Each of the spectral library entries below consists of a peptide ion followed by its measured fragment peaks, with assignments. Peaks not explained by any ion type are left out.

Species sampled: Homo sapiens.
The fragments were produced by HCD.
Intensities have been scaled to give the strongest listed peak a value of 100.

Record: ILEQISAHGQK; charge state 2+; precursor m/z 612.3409
86.10 ... 100 "imm L/I"
101.07 ... 11 "imm Q"
110.07 ... 10 "imm H"
129.10 ... 17 "y1-H2O+"
147.11 ... 13 "y1+"
199.18 ... 74 "a2+"
227.18 ... 48 "b2+"
240.10 ... 15 "EQ-H2O internal"
243.13 ... 10 "LE internal"
258.11 ... 13 "EQ internal"
332.19 ... 12 "y3+"
371.19 ... 13 "LEQ internal"
469.25 ... 17 "y4+"
484.27 ... 10 "b4+"
490.25 ... 14 "y9-H2O++"
540.29 ... 10 "y5+"
627.31 ... 38 "y6+"
740.40 ... 28 "y7+"
851.43 ... 13 "y8-NH3+"
868.46 ... 19 "y8+"
997.50 ... 43 "y9+"
Conf.: high, 99%

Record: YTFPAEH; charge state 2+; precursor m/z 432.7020
110.07 ... 19 "imm H"
120.08 ... 43 "imm F"
136.08 ... 100 "imm Y"
156.08 ... 55 "y1+"
169.10 ... 11 "PA internal"
217.14 ... 7 "FP-CO internal"
227.11 ... 4 "y4++"
237.13 ... 37 "a2+"
245.13 ... 7 "FP internal"
247.11 ... 20 "b2-H2O+"
265.12 ... 14 "b2+"
267.11 ... 20 "y2-H2O+"
285.12 ... 18 "y2+"
298.14 ... 20 "PAE internal"
356.16 ... 15 "y3+"
435.20 ... 8 "y4-H2O+"
445.21 ... 10 "FPAE internal"
453.21 ... 84 "y4+"
582.27 ... 4 "y5-H2O+"
600.28 ... 27 "y5+"
701.33 ... 9 "y6+"
Conf.: high, 99%

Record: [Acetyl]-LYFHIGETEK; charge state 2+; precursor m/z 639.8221
102.06 ... 13 "imm E"
110.07 ... 66 "imm H"
120.08 ... 41 "imm F"
128.11 ... 100 "a1+"
129.10 ... 59 "y1-H2O+"
130.09 ... 30 "y1-NH3+"
136.08 ... 57 "imm Y"
147.11 ... 35 "y1+"
223.16 ... 14 "HI-CO internal"
251.15 ... 16 "HI internal"
258.14 ... 17 "y2-H2O+"
285.13 ... 28 "FH internal"
291.17 ... 53 "a2+"
301.16 ... 10 "b2-H2O+"
319.17 ... 16 "b2+"
377.20 ... 16 "y3+"
398.22 ... 14 "FHI internal"
407.21 ... 14 "y7++"
448.20 ... 11 "YFH internal"
563.27 ... 47 "y5+"
603.29 ... 14 "b4+"
676.35 ... 41 "y6+"
813.41 ... 27 "y7+"
960.48 ... 22 "y8+"
Conf.: high, 99%